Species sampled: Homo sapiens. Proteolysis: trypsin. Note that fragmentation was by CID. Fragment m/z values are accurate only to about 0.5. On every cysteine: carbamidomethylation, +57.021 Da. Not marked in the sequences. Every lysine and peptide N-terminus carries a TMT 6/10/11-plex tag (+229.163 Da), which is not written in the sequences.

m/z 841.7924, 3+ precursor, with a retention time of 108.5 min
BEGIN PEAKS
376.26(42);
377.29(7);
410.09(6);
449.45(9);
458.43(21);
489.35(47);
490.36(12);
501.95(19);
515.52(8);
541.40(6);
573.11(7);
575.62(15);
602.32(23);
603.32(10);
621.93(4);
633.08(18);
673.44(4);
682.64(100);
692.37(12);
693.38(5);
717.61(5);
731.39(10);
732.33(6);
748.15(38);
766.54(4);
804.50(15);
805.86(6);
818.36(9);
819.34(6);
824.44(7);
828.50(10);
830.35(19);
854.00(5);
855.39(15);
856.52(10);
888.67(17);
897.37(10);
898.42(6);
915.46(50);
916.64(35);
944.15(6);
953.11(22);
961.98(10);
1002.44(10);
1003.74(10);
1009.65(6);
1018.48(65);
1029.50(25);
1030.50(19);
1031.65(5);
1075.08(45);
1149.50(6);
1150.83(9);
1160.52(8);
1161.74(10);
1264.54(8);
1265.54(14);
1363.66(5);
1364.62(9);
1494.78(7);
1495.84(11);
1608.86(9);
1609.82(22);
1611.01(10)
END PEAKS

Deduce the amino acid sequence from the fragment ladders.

Given a precursor m/z of 841.7924 and a charge of 3+, the neutral mass equals 2522.355 Da.

y ions, from the C-terminus, starting at water plus a proton (19.018):
y1 376.26: +357.24 = K(+229.16)
y2 489.35: +113.09 = L/I
y3 602.32: +112.97 = L/I
y4 731.39: +129.07 = E
y5 818.36: +86.97 = S
y6 915.46: +97.10 = P
y7 1029.50: +114.04 = N
y8 1160.52: +131.02 = M
Taking the last y ion from MH+ leaves 1362.84 = an unassigned stretch

In the b series, reading runs from the N-terminus and begins at a proton (1.007):
b? 692.37: +691.36 = an unassigned stretch
b? 855.39: +163.02 = Y
b? 1002.44: +147.05 = F
b? 1149.50: +147.06 = F
b? 1264.54: +115.04 = D
b? 1363.66: +99.12 = V
b? 1494.78: +131.12 = M
b? 1608.86: +114.08 = N

Together the steps give <gap 691.36>YFFDVMNPSELLK, with each open stretch written as its mass. L is written for L/I.

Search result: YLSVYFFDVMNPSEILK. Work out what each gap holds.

(+229.16)-YLSV weighs 691.411, for the gap of 691.36.
Peptide mass: 2522.354 Da (calculated).

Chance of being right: 0.99
Interpreted peaks: b9^2+ = 682.64; b15^2+ = 1018.48; y6 = 915.46; y2 = 489.35; y1 = 376.26; b10^2+ = 748.15; y7 = 1029.50; y3 = 602.32; y6^2+ = 458.43; y7 isotope = 1030.50; b6^2+ = 501.95; b8^2+ = 633.08; b5 = 855.39; b4 = 692.37; y2 isotope = 490.36; b6 = 1002.44; b13^2+ = 897.37; y4 = 731.39; b5 isotope = 856.52; y3 isotope = 603.32; y5 = 818.36; b11 = 1608.86; y7^2+ = 515.52; b8 = 1264.54; y8 = 1160.52; y1 isotope = 377.29; b10 = 1494.78; b7 = 1149.50; y4 isotope = 732.33; y5 isotope = 819.34; b9 = 1363.66; b4 isotope = 693.38; b9-H2O^2+ = 673.44